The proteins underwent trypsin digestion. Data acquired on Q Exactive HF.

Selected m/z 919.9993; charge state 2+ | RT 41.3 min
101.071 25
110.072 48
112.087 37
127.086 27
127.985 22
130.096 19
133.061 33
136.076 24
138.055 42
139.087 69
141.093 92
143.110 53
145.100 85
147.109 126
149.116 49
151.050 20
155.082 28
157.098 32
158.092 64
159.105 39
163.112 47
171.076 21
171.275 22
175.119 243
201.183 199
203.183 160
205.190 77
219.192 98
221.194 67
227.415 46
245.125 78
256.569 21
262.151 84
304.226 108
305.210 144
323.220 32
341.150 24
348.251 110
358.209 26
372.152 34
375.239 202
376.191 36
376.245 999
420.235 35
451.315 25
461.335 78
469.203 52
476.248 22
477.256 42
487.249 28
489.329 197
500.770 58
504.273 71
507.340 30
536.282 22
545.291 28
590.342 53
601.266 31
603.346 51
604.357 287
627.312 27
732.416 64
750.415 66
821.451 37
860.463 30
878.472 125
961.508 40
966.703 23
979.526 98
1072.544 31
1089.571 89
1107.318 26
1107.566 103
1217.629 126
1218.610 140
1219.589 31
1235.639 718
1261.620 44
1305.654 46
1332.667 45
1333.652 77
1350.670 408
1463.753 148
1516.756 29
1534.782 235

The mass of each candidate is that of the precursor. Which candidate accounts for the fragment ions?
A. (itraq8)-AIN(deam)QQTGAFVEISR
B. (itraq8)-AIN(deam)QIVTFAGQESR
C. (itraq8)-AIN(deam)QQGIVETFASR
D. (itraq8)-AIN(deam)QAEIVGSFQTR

Best fit: A

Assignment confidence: very strong, 99%
Explained peaks:
175.119  y1
262.151  y2
375.239  y3
504.273  y4
603.346  y5
750.415  y6
821.451  y7
878.472  y8
979.526  y9
1107.566  y10
1235.639  y11
1350.670  y12
1463.753  y13
376.245  b1
489.329  b2
604.357  b3
732.416  b4
860.463  b5
961.508  b6
1089.571  b8
158.092  y1-17
245.125  y2-17
358.209  y3-17
487.249  y4-17
545.291  y10-18^2+
1217.629  y11-18
1218.610  y11-17
1332.667  y12-18
1333.652  y12-17
1072.544  b8-17
348.251  a1
461.335  a2
372.152  N(deam)QQ internal
101.071  imm. Q
112.087  imm. R-17
305.210  cleaved tag